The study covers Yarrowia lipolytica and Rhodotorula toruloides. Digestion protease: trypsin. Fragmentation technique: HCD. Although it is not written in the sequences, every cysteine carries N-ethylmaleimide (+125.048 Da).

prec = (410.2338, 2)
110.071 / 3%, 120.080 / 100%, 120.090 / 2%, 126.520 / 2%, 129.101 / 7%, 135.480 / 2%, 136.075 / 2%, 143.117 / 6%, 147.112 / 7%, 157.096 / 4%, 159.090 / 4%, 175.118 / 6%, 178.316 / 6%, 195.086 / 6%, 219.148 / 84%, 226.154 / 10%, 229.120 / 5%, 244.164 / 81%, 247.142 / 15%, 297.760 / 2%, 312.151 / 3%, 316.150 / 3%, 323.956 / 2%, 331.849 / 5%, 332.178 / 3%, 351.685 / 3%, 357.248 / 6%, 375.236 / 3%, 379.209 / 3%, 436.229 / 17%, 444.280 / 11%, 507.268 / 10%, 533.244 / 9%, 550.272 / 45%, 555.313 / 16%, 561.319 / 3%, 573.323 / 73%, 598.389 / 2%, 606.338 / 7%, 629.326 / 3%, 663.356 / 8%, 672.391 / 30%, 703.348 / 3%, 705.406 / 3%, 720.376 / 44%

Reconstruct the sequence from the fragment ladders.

Converting the precursor at m/z 410.2338 (2+) to neutral mass gives 818.453 Da.

y series (read from the C-terminus; start 19.018, water plus a proton):
y1 147.112: +128.094 = K
y2 244.164: +97.052 = P
y3 357.248: +113.084 = L/I
y4 444.280: +87.032 = S
y5 573.323: +129.043 = E
y6 672.391: +99.068 = V
Last y -> MH+ (whole peptide): 147.07 = F

It matches FVESLPK, which is 818.454 Da by calculation. The mass differences alone cannot distinguish L from I.

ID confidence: firm, 99%
Labelled peaks:
y1	147.112
y2	244.164
y3	357.248
y4	444.280
y5	573.323
y6	672.391
b2	247.142
y1-H2O	129.101
y2-H2O	226.154
y5-H2O	555.313
a2	219.148
internal VES	316.150
imm(F)	120.080
Likely interfering peptide: VGINGFGR, charge 2, m/z 410.23; its peaks: b2 157.096, y1 175.118, y3 379.209, y4 436.229, y5 550.272, y6 663.356, y7 720.376